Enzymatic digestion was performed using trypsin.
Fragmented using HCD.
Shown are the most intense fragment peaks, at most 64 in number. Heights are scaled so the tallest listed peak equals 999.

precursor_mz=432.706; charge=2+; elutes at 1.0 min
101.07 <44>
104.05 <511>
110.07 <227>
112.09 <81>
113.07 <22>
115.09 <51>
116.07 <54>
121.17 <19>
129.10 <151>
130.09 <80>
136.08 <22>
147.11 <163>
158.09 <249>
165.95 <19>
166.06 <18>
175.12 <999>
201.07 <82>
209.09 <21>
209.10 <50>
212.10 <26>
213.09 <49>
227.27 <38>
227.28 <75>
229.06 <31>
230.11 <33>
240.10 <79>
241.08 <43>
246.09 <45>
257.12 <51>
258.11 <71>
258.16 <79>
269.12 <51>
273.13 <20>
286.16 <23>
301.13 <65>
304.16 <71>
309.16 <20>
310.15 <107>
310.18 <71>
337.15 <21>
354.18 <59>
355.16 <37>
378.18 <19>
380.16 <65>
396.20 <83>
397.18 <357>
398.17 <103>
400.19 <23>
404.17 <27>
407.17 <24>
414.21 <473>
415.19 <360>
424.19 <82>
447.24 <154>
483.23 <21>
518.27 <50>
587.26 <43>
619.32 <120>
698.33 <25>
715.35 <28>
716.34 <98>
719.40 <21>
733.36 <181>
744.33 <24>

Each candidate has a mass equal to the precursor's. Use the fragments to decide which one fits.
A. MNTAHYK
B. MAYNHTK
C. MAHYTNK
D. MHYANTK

A, i.e. MNTAHYK. Matched ions (b and y): 7 for A, 2 for B, 2 for C and 2 for D.

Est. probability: 0.99
Fragment assignments:
m/z 104.05: M immonium
m/z 110.07: H immonium
m/z 129.10: y1-H2O
m/z 130.09: y1-NH3
m/z 136.08: Y immonium
m/z 147.11: y1
m/z 229.06: b2-NH3
m/z 246.09: b2
m/z 310.15: internal TAH
m/z 310.18: y2
m/z 424.19: prec-NH3++
m/z 447.24: y3
m/z 518.27: y4
m/z 619.32: y5
m/z 715.35: y6-H2O
m/z 716.34: y6-NH3
m/z 733.36: y6